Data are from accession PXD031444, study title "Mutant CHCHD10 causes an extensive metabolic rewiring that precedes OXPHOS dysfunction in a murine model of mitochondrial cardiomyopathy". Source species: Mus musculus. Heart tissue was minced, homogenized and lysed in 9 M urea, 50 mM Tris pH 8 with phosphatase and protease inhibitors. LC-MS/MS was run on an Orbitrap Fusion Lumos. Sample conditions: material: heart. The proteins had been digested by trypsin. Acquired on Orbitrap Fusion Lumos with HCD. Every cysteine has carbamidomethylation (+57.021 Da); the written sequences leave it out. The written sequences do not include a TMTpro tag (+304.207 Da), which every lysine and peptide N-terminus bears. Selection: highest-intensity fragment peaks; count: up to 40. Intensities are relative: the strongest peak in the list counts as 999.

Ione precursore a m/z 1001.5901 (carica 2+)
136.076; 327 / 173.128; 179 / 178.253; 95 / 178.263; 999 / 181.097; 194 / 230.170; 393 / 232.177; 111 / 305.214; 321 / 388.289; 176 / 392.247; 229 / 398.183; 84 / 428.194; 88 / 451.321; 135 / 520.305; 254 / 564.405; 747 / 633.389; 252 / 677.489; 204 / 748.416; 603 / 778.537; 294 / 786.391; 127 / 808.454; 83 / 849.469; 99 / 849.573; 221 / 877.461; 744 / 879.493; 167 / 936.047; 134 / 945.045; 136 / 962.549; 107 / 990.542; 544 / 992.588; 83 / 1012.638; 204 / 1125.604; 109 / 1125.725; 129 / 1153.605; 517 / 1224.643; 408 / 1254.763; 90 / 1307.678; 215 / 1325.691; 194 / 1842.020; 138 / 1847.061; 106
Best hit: SQIDELYATIKI (confidence 99%)
PTMs: only the fixed ones
Molecular formula: C79[13C]14H154N16[15N]4O27
Explained intensity: 68%
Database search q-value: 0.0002
Protein match: Long-chain-fatty-acid--CoA ligase 1 (Acsl1, P41216)
Taxon: Mus musculus
Explained peaks:
136.076; 327 immonium Y / 173.128; 179 ? / 178.253; 95 ? / 178.263; 999 ? / 181.097; 194 ? / 230.170; 393 ? / 232.177; 111 ? / 305.214; 321 intact tag / 388.289; 176 ? / 392.247; 229 b_1 / 398.183; 84 ? / 428.194; 88 ? / 451.321; 135 ? / 520.305; 254 b_2 / 564.405; 747 y_2 / 633.389; 252 b_3 / 677.489; 204 y_3 / 748.416; 603 b_4 / 778.537; 294 y_4 / 786.391; 127 ? / 808.454; 83 ? / 849.469; 99 a_5 / 849.573; 221 y_5 / 877.461; 744 b_5 / 879.493; 167 ? / 936.047; 134 b_11^2+ / 945.045; 136 ? / 962.549; 107 a_6 / 990.542; 544 b_6 / 992.588; 83 prec-H2O^2+ / 1012.638; 204 y_6 / 1125.604; 109 ? / 1125.725; 129 y_7 / 1153.605; 517 b_7 / 1224.643; 408 b_8 / 1254.763; 90 y_8 / 1307.678; 215 b_9-H2O / 1325.691; 194 b_9 / 1842.020; 138 ? / 1847.061; 106 ?